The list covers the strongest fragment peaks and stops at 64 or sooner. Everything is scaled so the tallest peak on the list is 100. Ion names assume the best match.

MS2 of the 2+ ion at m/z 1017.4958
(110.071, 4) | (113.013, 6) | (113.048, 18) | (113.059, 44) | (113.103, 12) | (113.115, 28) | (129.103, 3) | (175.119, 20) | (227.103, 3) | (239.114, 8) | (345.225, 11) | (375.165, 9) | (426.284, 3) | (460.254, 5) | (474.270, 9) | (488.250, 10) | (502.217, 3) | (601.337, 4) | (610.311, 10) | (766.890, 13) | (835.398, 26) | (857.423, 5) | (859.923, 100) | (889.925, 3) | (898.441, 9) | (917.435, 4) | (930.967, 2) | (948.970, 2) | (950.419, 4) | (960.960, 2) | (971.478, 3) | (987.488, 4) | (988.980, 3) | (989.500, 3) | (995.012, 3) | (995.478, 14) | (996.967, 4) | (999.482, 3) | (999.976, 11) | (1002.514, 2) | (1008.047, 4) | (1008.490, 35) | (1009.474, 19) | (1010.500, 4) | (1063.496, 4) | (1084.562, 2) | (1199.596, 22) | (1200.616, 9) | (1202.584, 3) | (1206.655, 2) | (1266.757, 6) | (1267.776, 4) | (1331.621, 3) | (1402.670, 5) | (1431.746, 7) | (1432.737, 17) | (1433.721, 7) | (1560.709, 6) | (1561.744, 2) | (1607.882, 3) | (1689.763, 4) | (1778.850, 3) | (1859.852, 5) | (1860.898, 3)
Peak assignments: 859.923 = y15++ | 1008.490 = precursor-H2O++ | 835.398 = y7+ | 1199.596 = b11+ | 175.119 = y1+ | 766.890 = y13++ | 345.225 = y3+ | 610.311 = y10++ | 474.270 = y4+ | 1560.709 = b14+ | 1402.670 = y12-NH3+ | 1859.852 = b17+ | 1063.496 = y9+ | 950.419 = y8+ | 1689.763 = b15+ | 917.435 = y16++ | 1331.621 = y11-NH3+ | 971.478 = b9+ | 502.217 = b5+ | 1202.584 = y10-NH3+ | 960.960 = y17++ | 1084.562 = b10+
Match: LSDGELAERLDMTEEAVR
Confidence: 99%
Other possibilities: none
Mods: none
Explained intensity: 48%
Backbone bonds with an ion: 11 of 17
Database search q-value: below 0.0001
Source protein: Transcriptional regulator, AsnC family (Amuc_1770, B2UMN2)
Residues: 16-33
Protein's organism: Akkermansia muciniphila
Order not fixed by the main ion series: G4-E5, L6-E8, M12-E14, A16-V17

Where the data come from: Sample from Akkermansia muciniphila ATCC BAA-835. Sample conditions: strain: MucT (ATCC BAA-835); material: cells; medium: basal medium; treatment: vehicle control; time: 12 h. The digestion used trypsin. Spectra were recorded on Orbitrap Exploris 480 using HCD fragmentation.